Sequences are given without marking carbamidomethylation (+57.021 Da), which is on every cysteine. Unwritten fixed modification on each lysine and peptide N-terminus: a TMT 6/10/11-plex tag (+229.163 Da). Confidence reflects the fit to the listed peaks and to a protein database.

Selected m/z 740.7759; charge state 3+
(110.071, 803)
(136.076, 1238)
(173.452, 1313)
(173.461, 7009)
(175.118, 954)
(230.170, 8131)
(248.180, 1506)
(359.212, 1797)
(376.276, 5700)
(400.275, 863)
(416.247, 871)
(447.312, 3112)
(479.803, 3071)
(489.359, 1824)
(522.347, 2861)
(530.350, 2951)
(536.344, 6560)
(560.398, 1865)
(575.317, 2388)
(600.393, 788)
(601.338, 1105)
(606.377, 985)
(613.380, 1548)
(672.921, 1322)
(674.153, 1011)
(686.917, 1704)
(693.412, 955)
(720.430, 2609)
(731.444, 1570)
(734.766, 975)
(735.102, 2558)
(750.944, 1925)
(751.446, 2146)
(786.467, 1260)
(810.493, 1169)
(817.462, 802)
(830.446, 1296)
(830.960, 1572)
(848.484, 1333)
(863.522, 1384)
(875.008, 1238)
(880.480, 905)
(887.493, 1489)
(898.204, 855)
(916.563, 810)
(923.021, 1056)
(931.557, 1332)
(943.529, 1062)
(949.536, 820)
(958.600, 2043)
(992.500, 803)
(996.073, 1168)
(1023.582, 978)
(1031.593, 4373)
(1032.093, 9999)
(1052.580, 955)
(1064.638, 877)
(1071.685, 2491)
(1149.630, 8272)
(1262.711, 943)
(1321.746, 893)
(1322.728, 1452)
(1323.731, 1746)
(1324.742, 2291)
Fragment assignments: y(8) = 1149.630, intact tag = 230.170, b(5)++ = 536.344, y(1) = 376.276, y(2) = 447.312, b(4)++ = 479.803, y(4) = 720.430, parent-NH3+++ = 735.102, b(5) = 1071.685, y(8)++ = 575.317, b(9)++ iso1 = 751.446, b(4) = 958.600, b(9)++ = 750.944, y(3) = 560.398, b(1) = 359.212, b(8)++ = 686.917, b(10)++ = 830.960, b(7)++ = 613.380, b(11)++ = 887.493, y(5) = 848.484, y(12)++ = 931.557, y(11)++ = 875.008, y(10)++ = 810.493, b(3) = 601.338, b(12)++ = 923.021, parent-H2O+++ = 734.766, y(7) = 1052.580, y(9) = 1262.711, internal LEK = 600.393
First choice: ELEKIPGFQCLAK
How sure: near certain, 99%
Not ruled out: none in contention
Mass error: +4.6 ppm
Backbone bonds with an ion: 12 of 12
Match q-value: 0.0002
Neutral mass: 2219.306 Da
Order not shown by the fragments: none

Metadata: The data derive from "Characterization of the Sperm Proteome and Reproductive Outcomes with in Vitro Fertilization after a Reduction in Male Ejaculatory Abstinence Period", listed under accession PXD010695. Species of origin: Homo sapiens. Sample details: material: sperm from semen; clinical group: normal. The protease used was trypsin. Peptides were fragmented with HCD and the spectra were recorded on Orbitrap Fusion.